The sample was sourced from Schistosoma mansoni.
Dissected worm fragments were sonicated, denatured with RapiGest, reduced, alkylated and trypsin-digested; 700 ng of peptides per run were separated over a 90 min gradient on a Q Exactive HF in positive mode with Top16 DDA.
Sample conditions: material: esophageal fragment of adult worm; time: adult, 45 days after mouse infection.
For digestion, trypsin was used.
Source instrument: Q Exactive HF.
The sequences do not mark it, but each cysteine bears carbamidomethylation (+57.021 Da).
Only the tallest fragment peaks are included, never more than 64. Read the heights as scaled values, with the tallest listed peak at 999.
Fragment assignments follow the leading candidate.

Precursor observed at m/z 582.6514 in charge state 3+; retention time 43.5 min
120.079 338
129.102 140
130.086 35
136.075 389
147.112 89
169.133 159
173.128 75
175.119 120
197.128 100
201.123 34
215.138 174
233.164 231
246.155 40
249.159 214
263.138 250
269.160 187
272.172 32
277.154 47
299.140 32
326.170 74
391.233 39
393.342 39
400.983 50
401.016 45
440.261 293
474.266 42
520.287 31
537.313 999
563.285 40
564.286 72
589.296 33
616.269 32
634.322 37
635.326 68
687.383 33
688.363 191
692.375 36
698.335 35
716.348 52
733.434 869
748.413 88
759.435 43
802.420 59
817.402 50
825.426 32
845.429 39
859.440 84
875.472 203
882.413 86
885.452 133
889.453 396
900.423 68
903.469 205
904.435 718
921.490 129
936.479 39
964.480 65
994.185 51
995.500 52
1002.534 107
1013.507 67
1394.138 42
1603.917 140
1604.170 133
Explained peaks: y1 +R 175.12; y2 +P 272.17; y4 +PA 440.26; y5 +P 537.31; y5²⁺ 269.16; y7 +PV 733.43; b6 716.35; b8 +PS 900.42; b9 +L 1013.51; y5-NH3 520.29; b6-H2O 698.34; b8-H2O 882.41; b9-H2O 995.50; VEP internal 326.17; PVPP internal 391.23
Peptide: TEKEVEPSLPVPPAPR, 90%
PTMs: none | Molecular formula: C78H128N20O25 | Theoretical neutral mass: 1744.9359 Da | Mass error: -2.0 ppm | Intensity explained: 34% | Bond coverage: 7 of 15 | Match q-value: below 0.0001 | Measured neutral mass: 1744.932 Da | Stretches of unproven order: T1-E6, P7-S8, P10-V11, P13-A14
Probable second peptide in the scan: YLSNRPATPF/2 at m/z 583.30, with y2 263.14; b2 277.15; b7 802.42; y8 889.45; b8 903.47; y9 1002.53